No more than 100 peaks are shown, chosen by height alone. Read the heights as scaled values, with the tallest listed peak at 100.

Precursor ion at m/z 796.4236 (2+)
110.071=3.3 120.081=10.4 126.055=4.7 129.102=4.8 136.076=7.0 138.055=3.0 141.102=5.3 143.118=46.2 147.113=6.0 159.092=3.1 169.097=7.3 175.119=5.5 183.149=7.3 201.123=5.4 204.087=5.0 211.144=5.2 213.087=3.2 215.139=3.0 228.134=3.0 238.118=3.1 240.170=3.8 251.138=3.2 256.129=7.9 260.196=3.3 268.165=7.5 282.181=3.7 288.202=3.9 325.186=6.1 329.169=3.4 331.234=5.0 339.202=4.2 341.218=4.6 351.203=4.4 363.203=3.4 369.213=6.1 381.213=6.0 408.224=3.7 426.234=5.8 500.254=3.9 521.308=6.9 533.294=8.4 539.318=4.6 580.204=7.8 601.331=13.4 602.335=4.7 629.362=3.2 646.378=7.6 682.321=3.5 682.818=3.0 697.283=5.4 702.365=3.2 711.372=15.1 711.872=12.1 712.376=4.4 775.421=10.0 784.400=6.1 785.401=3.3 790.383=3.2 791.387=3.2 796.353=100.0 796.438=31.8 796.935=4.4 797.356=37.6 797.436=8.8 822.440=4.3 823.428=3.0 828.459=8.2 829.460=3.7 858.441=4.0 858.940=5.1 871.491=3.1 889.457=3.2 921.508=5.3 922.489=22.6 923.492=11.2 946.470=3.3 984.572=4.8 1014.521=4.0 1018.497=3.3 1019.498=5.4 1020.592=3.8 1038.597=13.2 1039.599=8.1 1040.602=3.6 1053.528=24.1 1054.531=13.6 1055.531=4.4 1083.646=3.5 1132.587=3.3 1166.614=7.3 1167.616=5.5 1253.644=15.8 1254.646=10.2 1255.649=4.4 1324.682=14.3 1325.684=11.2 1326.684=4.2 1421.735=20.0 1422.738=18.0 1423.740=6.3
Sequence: [+57.0215]-LPASLMFEISDALK (confidence 0.80)
Annotated peaks: {"120.081": "immonium F", "129.102": "y1-H2O", "141.102": "PA-CO internal", "143.118": "a1", "147.113": "y1", "169.097": "PA internal", "201.123": "SL internal", "238.118": "PAS-H2O internal", "240.170": "a2", "256.129": "PAS internal", "260.196": "y2", "268.165": "b2", "331.234": "y3", "339.202": "b3", "369.213": "PASL internal", "408.224": "b4-H2O", "426.234": "b4", "500.254": "PASLM internal", "521.308": "b5-H2O", "533.294": "y5", "539.318": "b5", "646.378": "y6", "702.365": "y13-H2O(2+)", "711.372": "y13(2+)", "711.872": "y13(2+) M+1", "712.376": "y13(2+) M+2", "775.421": "y7", "922.489": "y8", "923.492": "y8 M+1", "946.470": "b8", "1053.528": "y9", "1054.531": "y9 M+1", "1055.531": "y9 M+2", "1166.614": "y10", "1167.616": "y10 M+1", "1253.644": "y11", "1254.646": "y11 M+1", "1255.649": "y11 M+2", "1324.682": "y12", "1325.684": "y12 M+1", "1326.684": "y12 M+2", "1421.735": "y13", "1422.738": "y13 M+1", "1423.740": "y13 M+2"}

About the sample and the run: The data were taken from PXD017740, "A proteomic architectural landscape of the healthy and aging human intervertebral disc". organism=Homo sapiens. Digestion protease: trypsin. Fragment spectra were generated by HCD and measured on Orbitrap Fusion Lumos.